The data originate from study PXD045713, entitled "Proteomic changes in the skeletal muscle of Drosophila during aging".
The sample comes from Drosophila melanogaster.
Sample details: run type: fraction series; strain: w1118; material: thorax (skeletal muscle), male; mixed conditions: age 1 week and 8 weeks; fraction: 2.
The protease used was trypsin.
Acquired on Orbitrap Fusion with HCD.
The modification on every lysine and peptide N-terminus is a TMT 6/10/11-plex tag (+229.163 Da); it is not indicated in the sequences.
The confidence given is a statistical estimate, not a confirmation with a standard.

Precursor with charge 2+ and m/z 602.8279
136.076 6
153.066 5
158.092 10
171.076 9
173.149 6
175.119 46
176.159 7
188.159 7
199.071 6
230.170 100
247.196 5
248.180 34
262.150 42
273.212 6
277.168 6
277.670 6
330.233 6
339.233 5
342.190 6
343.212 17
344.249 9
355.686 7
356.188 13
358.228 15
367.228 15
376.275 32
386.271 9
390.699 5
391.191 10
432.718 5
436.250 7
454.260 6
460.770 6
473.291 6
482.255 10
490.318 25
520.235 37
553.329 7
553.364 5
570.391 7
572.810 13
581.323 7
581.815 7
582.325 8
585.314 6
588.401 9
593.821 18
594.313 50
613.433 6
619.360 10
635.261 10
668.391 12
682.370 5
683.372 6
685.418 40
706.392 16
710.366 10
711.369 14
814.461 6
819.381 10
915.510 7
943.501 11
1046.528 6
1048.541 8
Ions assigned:
mz,ion
230.170,whole tag
594.313,precursor-NH3²⁺
175.119,y1
262.150,y2
685.418,b4
520.235,y4
593.821,precursor-H2O²⁺
343.212,b4²⁺
668.391,b4-NH3
943.501,b6
158.092,y1-NH3
635.261,y5
391.191,y3
819.381,y7
386.271,b1
570.391,b3
915.510,a6
814.461,b5
553.364,b3-NH3
Putative IDs: {"RLADEESR": "very high"}
Modified residues: only the fixed ones | Elemental formula: C46[13C]4H86N15[15N]O18 | Calculated monoisotopic mass: 1203.6411 Da | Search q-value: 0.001 | Observed mass: 1203.641 Da